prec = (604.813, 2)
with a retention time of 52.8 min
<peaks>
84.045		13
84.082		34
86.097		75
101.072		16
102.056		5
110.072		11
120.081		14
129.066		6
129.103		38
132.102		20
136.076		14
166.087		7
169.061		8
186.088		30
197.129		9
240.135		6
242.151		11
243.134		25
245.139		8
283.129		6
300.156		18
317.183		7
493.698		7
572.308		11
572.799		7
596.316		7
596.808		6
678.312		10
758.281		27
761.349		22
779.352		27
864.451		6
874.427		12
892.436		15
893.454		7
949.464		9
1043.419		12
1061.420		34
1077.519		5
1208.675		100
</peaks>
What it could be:
1) KEYQETIGQI, probability 99%
PTMs: none
Elemental formula: C53H85N13O19
Calculated monoisotopic mass: 1207.6085 Da
Backbone bonds with an ion: 5 of 9
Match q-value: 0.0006
Protein match: Intermediate filament family orphan 2 (IFFO2, Q5TF58)
Residues: 429-438
Species: Homo sapiens
Neutral mass: 1207.611 Da
Ions assigned: 132.102 = y1; 317.183 = y3; 678.312 = b5; 779.352 = b6; 892.436 = b7; 949.464 = b8; 1077.519 = b9; 242.151 = y2-H2O; 243.134 = y2-NH3; 300.156 = y3-NH3; 240.135 = b2-H2O; 761.349 = b6-H2O; 874.427 = b7-H2O; 864.451 = a7; 84.045 = imm. E-H2O; 84.082 = imm. K-NH3; 86.097 = imm. L/I; 101.072 = imm. Q; 102.056 = imm. E; 136.076 = imm. Y

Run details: The sample was sourced from Homo sapiens. Sample preparation did not include digestion with a protease. What were the spectra measured on? orbitrap.